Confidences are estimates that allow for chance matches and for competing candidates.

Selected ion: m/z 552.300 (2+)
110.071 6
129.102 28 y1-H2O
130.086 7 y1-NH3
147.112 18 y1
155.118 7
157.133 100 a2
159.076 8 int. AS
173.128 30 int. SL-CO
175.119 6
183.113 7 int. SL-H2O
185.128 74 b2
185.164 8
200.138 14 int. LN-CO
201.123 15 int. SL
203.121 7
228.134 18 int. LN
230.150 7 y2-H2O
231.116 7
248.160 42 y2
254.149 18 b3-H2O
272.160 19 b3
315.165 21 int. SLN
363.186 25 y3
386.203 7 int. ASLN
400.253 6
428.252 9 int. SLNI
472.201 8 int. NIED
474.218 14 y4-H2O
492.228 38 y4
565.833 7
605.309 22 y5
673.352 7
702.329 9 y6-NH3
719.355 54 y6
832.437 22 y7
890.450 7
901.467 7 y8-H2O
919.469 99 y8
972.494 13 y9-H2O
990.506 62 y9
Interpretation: IASLNIEDTK (0.99)
Chemical formula: C47H82N12O18
Cleavages seen: 9 of 9
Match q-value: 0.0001
Measured neutral mass: 1102.585 Da

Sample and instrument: Protein cleavage by trypsin. Instrument: Orbitrap Exploris 480; fragmentation: HCD.